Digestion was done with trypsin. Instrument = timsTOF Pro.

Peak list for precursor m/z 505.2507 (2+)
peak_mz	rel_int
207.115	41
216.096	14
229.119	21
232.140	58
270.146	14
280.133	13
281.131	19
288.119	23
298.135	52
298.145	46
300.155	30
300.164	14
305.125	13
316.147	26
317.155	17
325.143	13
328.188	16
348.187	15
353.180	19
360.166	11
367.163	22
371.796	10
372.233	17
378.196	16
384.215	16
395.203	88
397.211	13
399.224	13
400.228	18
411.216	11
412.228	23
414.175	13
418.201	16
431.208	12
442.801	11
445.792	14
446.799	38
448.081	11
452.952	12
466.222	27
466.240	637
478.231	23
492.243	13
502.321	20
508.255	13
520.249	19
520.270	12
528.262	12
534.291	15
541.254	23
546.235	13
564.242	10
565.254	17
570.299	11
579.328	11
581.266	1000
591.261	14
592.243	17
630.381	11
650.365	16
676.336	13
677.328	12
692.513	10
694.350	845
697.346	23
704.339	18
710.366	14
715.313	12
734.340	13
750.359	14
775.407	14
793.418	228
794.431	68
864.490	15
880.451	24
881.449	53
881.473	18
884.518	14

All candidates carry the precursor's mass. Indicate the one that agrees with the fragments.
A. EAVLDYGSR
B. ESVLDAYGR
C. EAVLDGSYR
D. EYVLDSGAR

Answer: B

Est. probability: 0.99
Explained peaks: 229.119: int LD; 232.140: y2+; 298.135: b3-H2O+; 300.155: int LDA; 316.147: b3+; 328.188: int VLD; 395.203: y3+; 397.211: y7++; 399.224: int VLDA; 466.240: y4+; 564.242: y5-NH3+; 581.266: y5+; 676.336: y6-H2O+; 677.328: y6-NH3+; 694.350: y6+; 775.407: y7-H2O+; 793.418: y7+; 880.451: y8+